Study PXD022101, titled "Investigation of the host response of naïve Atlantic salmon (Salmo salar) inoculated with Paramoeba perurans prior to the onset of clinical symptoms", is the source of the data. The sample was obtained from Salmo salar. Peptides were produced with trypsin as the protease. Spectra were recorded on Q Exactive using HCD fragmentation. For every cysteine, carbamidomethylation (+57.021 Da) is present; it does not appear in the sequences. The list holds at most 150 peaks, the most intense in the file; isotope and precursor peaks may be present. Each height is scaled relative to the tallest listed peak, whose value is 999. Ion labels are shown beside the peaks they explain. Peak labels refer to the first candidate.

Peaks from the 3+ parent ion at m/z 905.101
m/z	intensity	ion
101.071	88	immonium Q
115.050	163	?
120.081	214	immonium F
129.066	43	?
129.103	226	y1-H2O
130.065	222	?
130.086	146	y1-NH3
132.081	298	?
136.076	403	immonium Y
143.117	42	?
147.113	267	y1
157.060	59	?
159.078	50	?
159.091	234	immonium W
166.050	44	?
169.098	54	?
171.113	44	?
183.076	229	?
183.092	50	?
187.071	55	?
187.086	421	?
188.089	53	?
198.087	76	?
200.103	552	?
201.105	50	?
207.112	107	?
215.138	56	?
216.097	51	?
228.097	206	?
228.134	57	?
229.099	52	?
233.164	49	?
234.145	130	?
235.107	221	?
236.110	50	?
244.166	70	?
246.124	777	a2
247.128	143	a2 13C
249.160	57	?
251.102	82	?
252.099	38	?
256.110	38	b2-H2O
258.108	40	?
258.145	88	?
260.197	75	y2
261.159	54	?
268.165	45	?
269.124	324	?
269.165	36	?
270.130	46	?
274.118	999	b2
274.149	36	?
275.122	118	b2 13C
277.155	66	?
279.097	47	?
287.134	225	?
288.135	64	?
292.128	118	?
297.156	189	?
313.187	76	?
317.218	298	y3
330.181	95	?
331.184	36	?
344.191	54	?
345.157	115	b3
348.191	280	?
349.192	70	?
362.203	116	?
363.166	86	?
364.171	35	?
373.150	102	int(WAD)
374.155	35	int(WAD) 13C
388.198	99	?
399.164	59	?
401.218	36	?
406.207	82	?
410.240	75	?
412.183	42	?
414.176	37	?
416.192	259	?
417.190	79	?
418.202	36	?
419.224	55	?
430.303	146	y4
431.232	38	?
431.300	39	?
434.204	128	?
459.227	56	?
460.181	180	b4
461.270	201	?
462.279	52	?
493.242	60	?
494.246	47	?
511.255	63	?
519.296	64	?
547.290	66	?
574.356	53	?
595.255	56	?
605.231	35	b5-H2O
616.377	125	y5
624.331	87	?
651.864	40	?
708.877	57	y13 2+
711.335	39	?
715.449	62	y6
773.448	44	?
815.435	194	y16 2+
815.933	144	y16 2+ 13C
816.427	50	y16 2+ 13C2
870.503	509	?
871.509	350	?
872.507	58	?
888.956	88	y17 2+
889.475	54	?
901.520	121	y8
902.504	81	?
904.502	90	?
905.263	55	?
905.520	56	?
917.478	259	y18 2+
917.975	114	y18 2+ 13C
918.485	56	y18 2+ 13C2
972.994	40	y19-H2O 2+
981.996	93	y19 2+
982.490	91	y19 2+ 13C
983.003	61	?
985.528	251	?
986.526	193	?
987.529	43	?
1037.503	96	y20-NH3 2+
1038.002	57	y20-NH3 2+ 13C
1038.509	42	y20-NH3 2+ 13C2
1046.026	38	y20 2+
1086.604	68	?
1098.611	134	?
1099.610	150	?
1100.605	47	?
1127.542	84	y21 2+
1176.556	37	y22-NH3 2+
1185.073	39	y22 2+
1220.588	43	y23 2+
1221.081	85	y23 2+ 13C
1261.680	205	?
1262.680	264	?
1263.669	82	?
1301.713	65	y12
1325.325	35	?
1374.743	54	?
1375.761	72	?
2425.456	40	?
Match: SWADYQEGFGGVDSQGKGEVWLGLK [0.99]
Chemical formula: C123H177N31O39; Share of listed intensity explained: 38%; Protein: Fibrinogen alpha chain isoform X1 (fga, A0A1S3SBW9); Residues: 555-579; Organism: Salmo salar; Observed mass: 2712.281 Da; Stretches of unproven order: S1-W2, G10-V12, S14-K17, G18-E19
Likely also present: AQSFIYIDPAQIVQSK (2+, m/z 904.48): 200.103 (b2) | 234.145 (y2) | 287.134 (b3) | 362.203 (y3) | 434.204 (b4) | 461.270 (y4) | 547.290 (b5) | 574.356 (y5) | 773.448 (y7) | 870.503 (y8) | 985.528 (y9) | 1098.611 (y10) | 1261.680 (y11)